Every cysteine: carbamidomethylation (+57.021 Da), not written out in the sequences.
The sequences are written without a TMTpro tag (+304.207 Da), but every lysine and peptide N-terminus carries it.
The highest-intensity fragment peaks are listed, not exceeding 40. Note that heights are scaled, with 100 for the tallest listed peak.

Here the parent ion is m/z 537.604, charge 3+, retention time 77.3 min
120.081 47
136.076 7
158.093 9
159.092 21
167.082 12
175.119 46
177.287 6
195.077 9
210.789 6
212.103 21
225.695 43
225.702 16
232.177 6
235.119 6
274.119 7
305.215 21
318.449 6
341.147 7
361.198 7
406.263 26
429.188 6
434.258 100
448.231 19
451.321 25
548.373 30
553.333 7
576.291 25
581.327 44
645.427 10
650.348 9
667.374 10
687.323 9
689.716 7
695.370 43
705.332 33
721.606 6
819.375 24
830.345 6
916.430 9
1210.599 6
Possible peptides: {"EFNPNEQSWR": 0.99}
Modifications: only the fixed ones
Formula: C65[13C]7H104N18[15N]2O22
Calculated mass: 1609.7810 Da
Share of listed intensity explained: 71%
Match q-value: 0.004
Explained peaks:
120.081 immonium F
158.093 y1-NH3
159.092 immonium W
175.119 y1
212.103 int NP
274.119 int SW
305.215 intact tag
341.147 int PNE
361.198 y2
406.263 a1
434.258 b1
448.231 y3
553.333 a2
576.291 y4
581.327 b2
667.374 a3
687.323 y5-H2O
695.370 b3
705.332 y5
819.375 y6
916.430 y7

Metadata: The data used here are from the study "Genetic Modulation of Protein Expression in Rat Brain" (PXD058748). Material from Rattus norvegicus was analysed. The sample: material: whole brain. Proteolysis was carried out with trypsin. The mass spectrometer used was Orbitrap Fusion, with HCD as the fragmentation method.